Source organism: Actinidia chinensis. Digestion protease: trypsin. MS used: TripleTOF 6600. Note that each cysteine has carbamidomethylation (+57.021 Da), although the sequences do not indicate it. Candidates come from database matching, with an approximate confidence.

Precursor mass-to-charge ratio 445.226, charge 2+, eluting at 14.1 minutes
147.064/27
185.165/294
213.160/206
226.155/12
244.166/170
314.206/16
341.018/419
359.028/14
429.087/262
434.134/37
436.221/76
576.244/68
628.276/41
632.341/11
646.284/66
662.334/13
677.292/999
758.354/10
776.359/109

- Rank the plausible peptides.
  IVTGCDPK
ID confidence: confident, 99%
Competing matches: none

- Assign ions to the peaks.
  {"a2+": 185.165, "b2+": 213.160, "y2-H2O+": 226.155, "y2+": 244.166, "b3+": 314.206, "TGCD internal": 434.134, "precursor-H2O++": 436.221, "y5+": 576.244, "b6-H2O+": 628.276, "b6+": 646.284, "y6+": 677.292, "y7-H2O+": 758.354, "y7+": 776.359}

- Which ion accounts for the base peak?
  That's y6+ at m/z 677.292, in other words the last 6 residues (TGCDPK), charge 1+.

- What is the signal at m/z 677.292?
  m/z 677.292 is due to y6+, that is, the last 6 residues (TGCDPK), charge 1+.

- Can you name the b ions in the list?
  b2, b3 and b6.